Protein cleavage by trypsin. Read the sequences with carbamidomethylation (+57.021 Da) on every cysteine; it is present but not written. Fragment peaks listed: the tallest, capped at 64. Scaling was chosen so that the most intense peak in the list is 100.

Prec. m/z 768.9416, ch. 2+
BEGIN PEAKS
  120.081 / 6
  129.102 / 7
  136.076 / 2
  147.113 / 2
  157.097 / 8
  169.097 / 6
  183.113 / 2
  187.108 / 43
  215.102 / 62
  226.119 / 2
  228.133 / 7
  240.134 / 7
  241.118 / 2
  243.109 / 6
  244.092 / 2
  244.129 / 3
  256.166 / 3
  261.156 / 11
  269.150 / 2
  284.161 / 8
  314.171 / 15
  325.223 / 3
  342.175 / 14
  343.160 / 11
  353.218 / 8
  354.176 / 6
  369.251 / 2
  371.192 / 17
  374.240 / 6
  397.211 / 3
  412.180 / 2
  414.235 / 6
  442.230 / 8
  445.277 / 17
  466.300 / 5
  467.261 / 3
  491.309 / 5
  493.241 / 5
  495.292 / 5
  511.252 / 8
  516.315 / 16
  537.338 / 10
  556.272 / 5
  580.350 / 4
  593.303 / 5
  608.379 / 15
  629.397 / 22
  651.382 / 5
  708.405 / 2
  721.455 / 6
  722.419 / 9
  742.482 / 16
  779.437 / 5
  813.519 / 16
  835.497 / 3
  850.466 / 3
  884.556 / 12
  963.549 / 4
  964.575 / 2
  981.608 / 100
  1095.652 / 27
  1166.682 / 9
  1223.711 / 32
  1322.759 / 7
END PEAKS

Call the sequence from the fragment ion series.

The precursor is at m/z 768.9416, its charge is 2+, and its neutral mass is 1535.869 Da.

Reading the y ions from the C-terminus, with water plus a proton (19.018) as the start:
y1 147.113: +128.095 = K
y2 261.156: +114.043 = N
y3 374.240: +113.084 = L/I
y4 445.277: +71.037 = A
y5 516.315: +71.038 = A
y6 629.397: +113.082 = L/I
y7 742.482: +113.085 = L/I
y8 813.519: +71.037 = A
y9 884.556: +71.037 = A
y10 981.608: +97.052 = P
y11 1095.652: +114.044 = N
y12 1166.682: +71.030 = A
y13 1223.711: +57.029 = G
Remaining mass between the last y ion and MH+: 313.16 = a stretch that the mass alone does not identify

b series, N-terminal residue first, counted from a proton (1.007):
b2 215.102: +214.095 = a gap that fits D + V (order open)
b3 314.171: +99.069 = V
b4 371.192: +57.021 = G
b5 442.230: +71.038 = A
b6 556.272: +114.042 = N

Sequence with mass gaps: <gap 214.095>VGANPAALLAALNK. Mass does not tell L from I, so L stands for either.

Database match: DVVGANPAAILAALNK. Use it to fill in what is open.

214.095: DV, 214.095 by calculation
Peptide mass: 1535.867 Da (calculated).

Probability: 0.99
Ion assignments: y1-H2O at 129.102, y1 at 147.113, internal VG at 157.097, internal PA at 169.097, a2 at 187.108, b2 at 215.102, internal LN at 228.133, internal PAA at 240.134, internal GAN at 243.109, y2-NH3 at 244.129, internal VVG at 256.166, y2 at 261.156, b3 at 314.171, internal VGAN at 342.175, internal PAAI at 353.218, internal ANPA at 354.176, internal AAIL at 369.251, b4 at 371.192, y3 at 374.240, a5 at 414.235, b5 at 442.230, y4 at 445.277, internal PAAIL at 466.300, y10²⁺ at 491.309, y5 at 516.315, internal PAAILA at 537.338, b6 at 556.272, y6 at 629.397, y7 at 742.482, y8 at 813.519, y9 at 884.556, y10-NH3 at 964.575, y10 at 981.608, y11 at 1095.652, y12 at 1166.682, y13 at 1223.711